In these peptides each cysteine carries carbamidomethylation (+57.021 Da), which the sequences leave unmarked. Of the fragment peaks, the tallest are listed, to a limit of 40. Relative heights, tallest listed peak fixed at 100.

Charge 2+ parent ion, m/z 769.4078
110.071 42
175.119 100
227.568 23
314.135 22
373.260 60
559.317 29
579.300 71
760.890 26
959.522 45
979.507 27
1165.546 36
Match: RVHADALTDADVVR (prob. 0.90)
Elemental formula: C64H108N22O22 | Precursor mass error: +0.1 ppm
Labelled peaks:
110.071 42 imm H
175.119 100 y1
227.568 23 ?
314.135 22 ?
373.260 60 y3
559.317 29 y5
579.300 71 b5
760.890 26 precursor-NH3(2+)
959.522 45 y9
979.507 27 b9
1165.546 36 b11

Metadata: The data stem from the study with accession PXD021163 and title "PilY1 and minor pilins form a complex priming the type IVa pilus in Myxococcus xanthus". Material from Myxococcus xanthus DK 1622 was analysed. Conditions of this sample: strain: DK1622 derivative. The peptides result from digestion with trypsin. MS used: Q Exactive.